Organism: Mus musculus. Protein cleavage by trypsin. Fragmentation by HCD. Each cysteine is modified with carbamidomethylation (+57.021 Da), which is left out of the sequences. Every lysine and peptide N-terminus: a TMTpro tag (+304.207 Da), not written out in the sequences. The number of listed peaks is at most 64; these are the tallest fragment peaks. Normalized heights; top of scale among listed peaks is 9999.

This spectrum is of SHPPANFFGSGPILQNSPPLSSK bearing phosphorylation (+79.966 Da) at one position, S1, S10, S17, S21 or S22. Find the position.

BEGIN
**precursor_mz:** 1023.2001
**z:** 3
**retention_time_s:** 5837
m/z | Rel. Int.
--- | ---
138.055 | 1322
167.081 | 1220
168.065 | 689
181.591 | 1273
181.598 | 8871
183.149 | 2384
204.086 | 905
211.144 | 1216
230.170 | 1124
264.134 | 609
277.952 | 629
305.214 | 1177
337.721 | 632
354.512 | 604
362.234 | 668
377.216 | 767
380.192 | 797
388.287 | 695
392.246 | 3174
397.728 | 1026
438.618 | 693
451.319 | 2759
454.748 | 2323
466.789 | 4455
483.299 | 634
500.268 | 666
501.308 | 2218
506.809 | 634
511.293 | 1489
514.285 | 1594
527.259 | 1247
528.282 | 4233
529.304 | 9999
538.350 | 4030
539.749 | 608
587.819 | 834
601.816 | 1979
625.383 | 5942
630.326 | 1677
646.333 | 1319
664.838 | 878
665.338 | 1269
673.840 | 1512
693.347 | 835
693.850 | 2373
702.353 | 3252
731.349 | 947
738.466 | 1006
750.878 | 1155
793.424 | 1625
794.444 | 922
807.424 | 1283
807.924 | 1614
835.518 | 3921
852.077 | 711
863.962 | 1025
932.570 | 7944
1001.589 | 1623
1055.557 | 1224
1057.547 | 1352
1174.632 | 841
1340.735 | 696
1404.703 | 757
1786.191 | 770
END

SHPPANFFGSGPILQNS(+79.97)PPLSSK, with S17 as the site. Judged by y6²⁺ at 466.789, y3 at 625.383 and y6 at 932.570, the fit is to S17 and not to S21. Putting the modification on S17 matches y6²⁺ at 466.789, y3 at 625.383 and y6 at 932.570; putting it on S22 does not. b10²⁺ at 673.840, b11²⁺ at 702.353 and b13²⁺ at 807.424 can be explained by S17 but not by S10.

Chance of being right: 99%
Peak identities: 451.319 is y1; 538.350 is y2; 625.383 is y3; 738.466 is y4; 835.518 is y5; 932.570 is y6; 466.789 is y6²⁺; 392.246 is b1; 529.304 is b2; 794.444 is b5; 397.728 is b5²⁺; 454.748 is b6²⁺; 1055.557 is b7; 528.282 is b7²⁺; 601.816 is b8²⁺; 630.326 is b9²⁺; 673.840 is b10²⁺; 702.353 is b11²⁺; 750.878 is b12²⁺; 807.424 is b13²⁺; 863.962 is b14²⁺; 1001.589 is y7-H3PO4; 511.293 is b2-H2O; 664.838 is b10-H2O²⁺; 693.347 is b11-H2O²⁺; 501.308 is a2; 183.149 is internal-PI-CO; 211.144 is internal-PI; 380.192 is internal-PPAN; 527.259 is internal-PPANF; 305.214 is intact tag; 665.338 is b10-H2O²⁺ isotope; 807.924 is b13²⁺ isotope